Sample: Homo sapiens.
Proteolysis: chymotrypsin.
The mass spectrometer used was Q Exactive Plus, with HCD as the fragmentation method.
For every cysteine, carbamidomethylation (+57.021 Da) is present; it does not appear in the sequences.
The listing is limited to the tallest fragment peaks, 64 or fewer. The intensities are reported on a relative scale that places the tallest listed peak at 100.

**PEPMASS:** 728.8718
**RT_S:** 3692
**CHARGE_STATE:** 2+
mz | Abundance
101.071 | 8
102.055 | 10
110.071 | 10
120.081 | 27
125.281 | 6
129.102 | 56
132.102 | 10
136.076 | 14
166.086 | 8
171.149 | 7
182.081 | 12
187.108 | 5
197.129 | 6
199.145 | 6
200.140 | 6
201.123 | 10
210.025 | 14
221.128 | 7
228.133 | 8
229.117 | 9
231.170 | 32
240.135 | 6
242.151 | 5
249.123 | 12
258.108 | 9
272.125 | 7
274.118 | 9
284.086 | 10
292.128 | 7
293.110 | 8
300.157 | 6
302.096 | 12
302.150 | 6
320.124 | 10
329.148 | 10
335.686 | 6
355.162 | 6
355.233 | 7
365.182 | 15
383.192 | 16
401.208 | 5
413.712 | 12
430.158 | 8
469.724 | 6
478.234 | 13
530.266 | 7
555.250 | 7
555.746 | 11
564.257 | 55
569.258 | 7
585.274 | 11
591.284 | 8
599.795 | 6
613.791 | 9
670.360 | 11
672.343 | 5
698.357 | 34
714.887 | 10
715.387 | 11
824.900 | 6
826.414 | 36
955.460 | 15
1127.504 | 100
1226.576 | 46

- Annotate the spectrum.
  1127.504 = b11 | 564.257 = b11^2 | 1226.576 = b12 | 826.414 = b8 | 698.357 = b7 | 231.170 = y2 | 955.460 = b9 | 478.234 = b9^2 | 413.712 = b8^2 | 302.096 = internal-EGD | 585.274 = b6 | 555.746 = b11-NH3^2 | 670.360 = a7 | 132.102 = y1 | 284.086 = internal-EGD-H2O | 102.055 = imm E | 613.791 = b12^2 | 258.108 = internal-QE | 101.071 = imm Q | 430.158 = internal-QEGD | 228.133 = internal-NI | 171.149 = internal-VV-CO | 272.125 = internal-GDV | 555.250 = b11-H2O^2 | 469.724 = b9-NH3^2 | 199.145 = internal-VV | 200.140 = internal-NI-CO | 242.151 = internal-IQ

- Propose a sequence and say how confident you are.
  AARDGNIQEGDVVL (prob. 99%)

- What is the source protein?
  Tight junction protein 1 (TJP1, Q07157), residues 217 to 230.

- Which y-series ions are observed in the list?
  y1 and y2.

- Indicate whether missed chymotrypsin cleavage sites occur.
  There are none.

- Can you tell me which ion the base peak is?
  Ion b11 is the peak at m/z 1127.504: the first 11 residues (AARDGNIQEGD), charge 1+.